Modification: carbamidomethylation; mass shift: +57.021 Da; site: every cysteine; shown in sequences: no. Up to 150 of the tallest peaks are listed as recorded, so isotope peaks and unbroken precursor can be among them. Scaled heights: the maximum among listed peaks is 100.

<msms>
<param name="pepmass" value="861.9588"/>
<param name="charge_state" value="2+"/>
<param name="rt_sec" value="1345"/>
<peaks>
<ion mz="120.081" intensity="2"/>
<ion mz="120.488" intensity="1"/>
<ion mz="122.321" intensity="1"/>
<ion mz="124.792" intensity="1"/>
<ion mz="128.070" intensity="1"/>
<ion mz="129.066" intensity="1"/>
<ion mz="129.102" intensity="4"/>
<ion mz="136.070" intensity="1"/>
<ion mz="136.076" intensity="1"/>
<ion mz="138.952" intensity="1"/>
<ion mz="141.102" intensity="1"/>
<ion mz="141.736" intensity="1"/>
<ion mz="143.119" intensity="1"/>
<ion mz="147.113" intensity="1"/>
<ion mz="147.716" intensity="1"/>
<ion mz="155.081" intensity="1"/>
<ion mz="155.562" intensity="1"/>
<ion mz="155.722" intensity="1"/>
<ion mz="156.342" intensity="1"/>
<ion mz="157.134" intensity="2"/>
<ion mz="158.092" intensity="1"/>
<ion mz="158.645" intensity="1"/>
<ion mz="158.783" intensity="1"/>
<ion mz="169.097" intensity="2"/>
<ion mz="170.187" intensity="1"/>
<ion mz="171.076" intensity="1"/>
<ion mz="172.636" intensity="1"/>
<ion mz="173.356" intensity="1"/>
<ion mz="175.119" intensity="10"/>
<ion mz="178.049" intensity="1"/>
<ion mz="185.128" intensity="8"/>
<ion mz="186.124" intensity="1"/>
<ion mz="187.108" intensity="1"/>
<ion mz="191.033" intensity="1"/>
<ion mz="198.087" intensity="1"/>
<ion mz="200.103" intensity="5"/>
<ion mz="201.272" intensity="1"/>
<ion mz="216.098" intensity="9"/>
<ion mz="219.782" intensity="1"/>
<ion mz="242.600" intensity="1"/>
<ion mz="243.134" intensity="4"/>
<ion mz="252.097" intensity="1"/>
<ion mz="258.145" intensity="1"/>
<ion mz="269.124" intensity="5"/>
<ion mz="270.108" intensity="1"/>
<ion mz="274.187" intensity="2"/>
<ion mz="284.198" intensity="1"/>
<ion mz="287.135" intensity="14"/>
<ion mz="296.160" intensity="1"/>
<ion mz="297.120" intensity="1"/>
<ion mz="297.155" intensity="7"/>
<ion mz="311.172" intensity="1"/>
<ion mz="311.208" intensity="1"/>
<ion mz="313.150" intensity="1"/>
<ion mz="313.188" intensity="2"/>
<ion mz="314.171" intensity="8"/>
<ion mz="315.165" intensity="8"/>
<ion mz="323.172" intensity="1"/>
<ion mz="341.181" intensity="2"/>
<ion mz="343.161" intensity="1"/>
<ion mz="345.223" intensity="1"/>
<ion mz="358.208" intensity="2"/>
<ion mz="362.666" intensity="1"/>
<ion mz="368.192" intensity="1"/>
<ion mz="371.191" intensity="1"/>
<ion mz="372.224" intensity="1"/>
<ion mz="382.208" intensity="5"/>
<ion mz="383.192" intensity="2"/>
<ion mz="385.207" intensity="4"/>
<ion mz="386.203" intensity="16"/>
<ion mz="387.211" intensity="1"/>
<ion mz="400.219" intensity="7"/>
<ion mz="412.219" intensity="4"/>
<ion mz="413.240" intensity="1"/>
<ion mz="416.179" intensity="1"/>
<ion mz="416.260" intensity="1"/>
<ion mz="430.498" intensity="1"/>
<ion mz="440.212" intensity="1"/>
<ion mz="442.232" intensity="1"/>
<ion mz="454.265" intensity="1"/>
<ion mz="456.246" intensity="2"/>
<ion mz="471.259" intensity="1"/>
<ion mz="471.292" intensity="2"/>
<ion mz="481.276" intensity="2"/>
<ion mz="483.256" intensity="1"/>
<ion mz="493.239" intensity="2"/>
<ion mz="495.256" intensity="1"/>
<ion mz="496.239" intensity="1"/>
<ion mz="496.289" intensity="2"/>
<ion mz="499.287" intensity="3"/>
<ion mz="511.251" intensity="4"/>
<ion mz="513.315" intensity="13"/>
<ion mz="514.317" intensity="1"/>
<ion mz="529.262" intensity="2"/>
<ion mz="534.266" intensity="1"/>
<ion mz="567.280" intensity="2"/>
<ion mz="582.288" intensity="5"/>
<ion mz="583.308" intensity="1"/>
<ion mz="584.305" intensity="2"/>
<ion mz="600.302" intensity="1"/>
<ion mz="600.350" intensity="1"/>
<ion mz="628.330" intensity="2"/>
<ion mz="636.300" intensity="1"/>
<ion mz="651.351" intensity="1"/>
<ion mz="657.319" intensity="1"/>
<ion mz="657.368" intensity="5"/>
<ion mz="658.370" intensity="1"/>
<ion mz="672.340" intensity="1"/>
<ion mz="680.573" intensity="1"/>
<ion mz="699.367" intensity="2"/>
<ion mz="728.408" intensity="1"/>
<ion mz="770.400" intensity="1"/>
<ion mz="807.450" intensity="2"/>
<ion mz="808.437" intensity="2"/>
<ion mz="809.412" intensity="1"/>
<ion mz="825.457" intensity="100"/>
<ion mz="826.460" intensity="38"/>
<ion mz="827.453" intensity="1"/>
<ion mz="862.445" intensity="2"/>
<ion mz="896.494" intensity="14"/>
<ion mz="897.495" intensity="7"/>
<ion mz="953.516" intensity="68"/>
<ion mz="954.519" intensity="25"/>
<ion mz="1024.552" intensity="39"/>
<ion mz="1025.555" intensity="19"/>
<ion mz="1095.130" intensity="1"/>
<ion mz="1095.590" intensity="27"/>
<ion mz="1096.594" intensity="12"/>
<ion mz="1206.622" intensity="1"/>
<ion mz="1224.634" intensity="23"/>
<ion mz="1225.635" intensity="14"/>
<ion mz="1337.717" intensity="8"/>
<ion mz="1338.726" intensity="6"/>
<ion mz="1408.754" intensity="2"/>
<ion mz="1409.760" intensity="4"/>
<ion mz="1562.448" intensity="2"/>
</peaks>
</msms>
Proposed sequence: VSQALEAAGAPAGSPAAVR (firm)
Modified residues: none; Formula: C73H123N23O25; Intensity explained: 85%; Cleavages seen: 17 of 18; Species: Aliivibrio salmonicida; Observed mass: 1721.903 Da; Residues whose order the peaks leave open: V1-S2
Annotation: 175.12 y1, 274.19 y2, 345.22 y3, 416.26 y4, 513.32 y5, 600.35 y6, 657.37 y7, 728.41 y8, 825.46 y9, 896.49 y10, 953.52 y11, 1024.55 y12, 1095.59 y13, 1224.63 y14, 1337.72 y15, 1408.75 y16, 187.11 b2, 315.17 b3, 386.20 b4, 499.29 b5, 628.33 b6, 699.37 b7, 770.40 b8, 158.09 y1-NH3, 496.29 y5-NH3, 807.45 y9-H2O, 808.44 y9-NH3, 1206.62 y14-H2O, 169.10 b2-H2O, 297.16 b3-H2O, 368.19 b4-H2O, 481.28 b5-H2O, 809.41 b9-H2O, 358.21 a4, 471.29 a5, 129.07 internal AG, 157.13 internal AL-CO, 185.13 internal AL, 198.09 internal SQ-H2O, 200.10 internal QA, 216.10 internal SQ, 243.13 internal LE, 269.12 internal SQA-H2O, 287.14 internal SQA, 296.16 internal ALE-H2O, 313.15 internal PAGS, 313.19 internal QAL, 314.17 internal ALE, 385.21 internal ALEA, 400.22 internal SQAL, 442.23 internal QALE, 514.32 y5 iso1, 658.37 y7 iso1, 826.46 y9 iso1, 897.50 y10 iso1, 954.52 y11 iso1, 1025.56 y12 iso1, 1096.59 y13 iso1, 1225.64 y14 iso1, 1338.73 y15 iso1

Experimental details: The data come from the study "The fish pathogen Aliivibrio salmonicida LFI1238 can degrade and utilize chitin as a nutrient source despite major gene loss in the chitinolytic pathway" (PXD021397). Sample: Aliivibrio salmonicida LFI1238. The sample: strain: LFI1238; medium: minimal medium with 1% beta-chitin as sole carbon source; time: mid-exponential phase. Enzymatic digestion was performed using trypsin. Which instrument and fragmentation? Q Exactive and HCD.